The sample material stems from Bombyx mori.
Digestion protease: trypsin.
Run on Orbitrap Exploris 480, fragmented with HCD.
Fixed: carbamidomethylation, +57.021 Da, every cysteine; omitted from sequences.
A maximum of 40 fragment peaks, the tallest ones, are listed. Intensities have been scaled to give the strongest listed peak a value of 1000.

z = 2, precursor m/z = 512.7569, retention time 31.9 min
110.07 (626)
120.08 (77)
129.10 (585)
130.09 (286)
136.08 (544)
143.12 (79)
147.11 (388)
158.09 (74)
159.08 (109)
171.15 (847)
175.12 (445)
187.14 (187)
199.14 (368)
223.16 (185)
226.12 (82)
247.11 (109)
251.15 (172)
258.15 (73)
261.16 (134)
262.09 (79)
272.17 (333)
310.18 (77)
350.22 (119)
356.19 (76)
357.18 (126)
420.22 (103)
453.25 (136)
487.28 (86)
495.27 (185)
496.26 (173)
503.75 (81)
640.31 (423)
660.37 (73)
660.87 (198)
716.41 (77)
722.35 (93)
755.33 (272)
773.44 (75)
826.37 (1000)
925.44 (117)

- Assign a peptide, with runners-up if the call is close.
  VVADGYSASR
Estimated confidence: firm

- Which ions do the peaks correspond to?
  826.37 is y8; 171.15 is a2; 136.08 is imm(Y); 175.12 is y1; 640.31 is y6; 199.14 is b2; 755.33 is y7; 925.44 is y9; 159.08 is int SA; 420.22 is y4; 503.75 is prec-H2O 2+; 158.09 is y1-NH3

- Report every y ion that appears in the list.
  y1, y4, y6, y7, y8 and y9.

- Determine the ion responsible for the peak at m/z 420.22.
  At m/z 420.22: y4, corresponding to the last 4 residues (SASR), charge 1+.